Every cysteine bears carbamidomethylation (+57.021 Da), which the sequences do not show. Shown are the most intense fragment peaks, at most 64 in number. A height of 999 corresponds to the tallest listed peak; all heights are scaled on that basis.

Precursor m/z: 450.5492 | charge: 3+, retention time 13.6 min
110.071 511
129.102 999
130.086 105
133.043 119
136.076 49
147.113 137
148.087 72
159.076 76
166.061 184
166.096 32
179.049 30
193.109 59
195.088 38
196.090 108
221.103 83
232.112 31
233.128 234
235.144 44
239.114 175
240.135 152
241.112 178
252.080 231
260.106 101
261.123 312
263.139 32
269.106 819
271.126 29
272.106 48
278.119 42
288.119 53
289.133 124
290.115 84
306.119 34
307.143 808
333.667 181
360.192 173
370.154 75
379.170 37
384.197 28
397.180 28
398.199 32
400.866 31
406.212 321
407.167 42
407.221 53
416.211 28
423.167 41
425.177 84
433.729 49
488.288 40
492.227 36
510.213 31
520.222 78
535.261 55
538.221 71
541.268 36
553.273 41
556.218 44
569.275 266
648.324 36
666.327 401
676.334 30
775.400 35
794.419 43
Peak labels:
y1 +K 147.113
y2 +C 307.143
y3 +V 406.212
y4 +Y 569.275
y5 +P 666.327
y5^2 333.667
y6 +K 794.419
y9^2 +TGE 541.268
b2 +MH 269.106
b3 +T 370.154
b5 +GE 556.218
y1-18 129.102
y1-17 130.086
y2-18 289.133
y2-17 290.115
a2 241.112
internal TG 159.076
internal HT-18 221.103
internal VC-28 232.112
internal PY-28 233.128
internal YV-28 235.144
internal HT 239.114
internal VC 260.106
internal PY 261.123
internal YV 263.139
internal TGE 288.119
internal PYV 360.192
internal TGEK 416.211
internal YVC 423.167
internal HTGE 425.177
internal KPYV 488.288
internal PYVC 520.222
imm. H 110.071
imm. C(cam) 133.043
imm. Y 136.076
Best hit: MHTGEKPYVCK (prob. 99%)
Modifications: only the fixed ones; Chemical formula: C58H92N16O17S2; Explained intensity: 80%

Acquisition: Sample details: run type: standard. Fragmented by HCD. These are synthetic peptides, not a digest.